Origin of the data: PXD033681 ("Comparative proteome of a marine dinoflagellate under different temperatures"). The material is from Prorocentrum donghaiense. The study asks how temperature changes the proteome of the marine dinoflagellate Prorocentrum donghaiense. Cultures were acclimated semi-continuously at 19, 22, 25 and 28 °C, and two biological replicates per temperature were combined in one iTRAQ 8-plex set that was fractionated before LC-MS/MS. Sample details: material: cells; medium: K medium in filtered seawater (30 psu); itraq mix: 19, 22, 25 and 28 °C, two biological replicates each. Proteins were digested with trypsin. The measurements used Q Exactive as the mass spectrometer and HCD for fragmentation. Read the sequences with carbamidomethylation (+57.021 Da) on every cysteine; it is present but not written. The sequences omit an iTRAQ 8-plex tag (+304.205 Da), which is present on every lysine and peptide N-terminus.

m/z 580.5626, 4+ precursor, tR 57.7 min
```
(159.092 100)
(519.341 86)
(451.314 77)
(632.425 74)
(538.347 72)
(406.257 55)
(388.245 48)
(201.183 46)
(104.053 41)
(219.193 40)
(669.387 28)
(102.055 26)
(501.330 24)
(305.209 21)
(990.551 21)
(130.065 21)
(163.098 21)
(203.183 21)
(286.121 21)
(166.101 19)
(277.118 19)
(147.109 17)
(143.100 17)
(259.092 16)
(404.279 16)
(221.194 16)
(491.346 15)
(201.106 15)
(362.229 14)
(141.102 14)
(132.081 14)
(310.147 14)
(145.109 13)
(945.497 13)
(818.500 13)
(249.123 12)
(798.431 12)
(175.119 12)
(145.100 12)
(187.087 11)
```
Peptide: TILWN(deam)GPMGVFEMSK
Probability correct: 95%
Molecular formula: C92[13C]14H167N23[15N]2O28S2
Bond coverage: 10 of 14
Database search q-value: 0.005
Measured neutral mass: 2318.221 Da
Order not shown by the fragments: N5-G6, P7-V10
Annotation: {"451.314": "y1+", "538.347": "y2+", "669.387": "y3+", "798.431": "y4+", "945.497": "y5+", "406.257": "b1+", "519.341": "b2+", "632.425": "b3+", "818.500": "b4+", "990.551": "b6+", "501.330": "b2-H2O+", "491.346": "a2+", "249.123": "int(FE-CO)", "277.118": "int(FE)", "286.121": "int(GPM)", "102.055": "immonium E", "104.053": "immonium M", "159.092": "immonium W", "305.209": "intact tag"}